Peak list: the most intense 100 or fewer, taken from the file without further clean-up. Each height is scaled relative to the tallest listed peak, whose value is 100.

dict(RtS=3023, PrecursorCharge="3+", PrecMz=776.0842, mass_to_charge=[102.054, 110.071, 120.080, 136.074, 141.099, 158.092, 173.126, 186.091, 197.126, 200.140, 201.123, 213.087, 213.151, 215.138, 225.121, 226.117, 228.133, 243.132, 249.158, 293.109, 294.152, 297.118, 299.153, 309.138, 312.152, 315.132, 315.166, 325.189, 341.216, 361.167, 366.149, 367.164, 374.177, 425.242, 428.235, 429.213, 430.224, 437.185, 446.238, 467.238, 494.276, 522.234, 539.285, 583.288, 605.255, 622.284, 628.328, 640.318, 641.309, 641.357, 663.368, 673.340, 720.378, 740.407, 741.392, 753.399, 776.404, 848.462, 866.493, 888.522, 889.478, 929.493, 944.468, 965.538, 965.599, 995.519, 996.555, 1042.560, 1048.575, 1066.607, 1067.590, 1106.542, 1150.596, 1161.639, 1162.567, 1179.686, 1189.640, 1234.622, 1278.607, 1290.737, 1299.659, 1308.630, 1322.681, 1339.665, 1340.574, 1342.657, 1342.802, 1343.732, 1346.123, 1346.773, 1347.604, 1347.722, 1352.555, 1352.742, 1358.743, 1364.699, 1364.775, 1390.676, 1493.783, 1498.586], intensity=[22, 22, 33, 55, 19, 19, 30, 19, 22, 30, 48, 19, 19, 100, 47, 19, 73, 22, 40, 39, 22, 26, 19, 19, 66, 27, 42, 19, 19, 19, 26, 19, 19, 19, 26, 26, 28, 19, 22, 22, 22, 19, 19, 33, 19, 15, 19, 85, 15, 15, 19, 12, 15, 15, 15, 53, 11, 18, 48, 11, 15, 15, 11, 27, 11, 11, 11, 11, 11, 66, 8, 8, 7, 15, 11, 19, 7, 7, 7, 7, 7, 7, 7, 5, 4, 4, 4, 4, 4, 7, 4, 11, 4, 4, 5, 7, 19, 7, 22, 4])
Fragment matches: 446.238 is y5, 583.288 is y6, 640.318 is y7, 753.399 is y8, 866.493 is y9, 965.538 is y10, 1066.607 is y11, 1179.686 is y12, 1364.775 is y14, 1493.783 is y15, 1042.560 is y20 2+, 243.132 is b2, 315.166 is y4-NH3, 429.213 is y5-NH3, 1048.575 is y11-H2O, 1290.737 is y13-NH3, 1346.773 is y14-H2O, 1347.722 is y14-NH3, 225.121 is b2-H2O, 312.152 is b3-H2O, 425.242 is b4-H2O, 539.285 is b5-H2O, 944.468 is b8-H2O, 102.054 is a1, 215.138 is a2, 200.140 is internal-LN-CO, 201.123 is internal-LS, 228.133 is internal-LN, 297.118 is internal-EGQ-H2O, 315.132 is internal-EGQ, 341.216 is internal-LNL, 366.149 is internal-GHNG, 110.071 is immonium H, 136.074 is immonium Y
Candidate sequences:
1) ELSLNLYEGQITVLLGHNGAGK (confident)
PTMs: none | Monoisotopic mass: 2325.2329 Da | Explained intensity: 54% | Cleavages seen: 11 of 21 | Residues the ladder does not order: E1-L2, S3-Y7, G9-Q10, N18-K22

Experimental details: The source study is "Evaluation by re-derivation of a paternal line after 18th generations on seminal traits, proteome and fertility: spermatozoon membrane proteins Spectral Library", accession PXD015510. The biological source of the sample is Oryctolagus cuniculus cuniculus. The protease here was trypsin. The instrument in this experiment was TripleTOF 5600.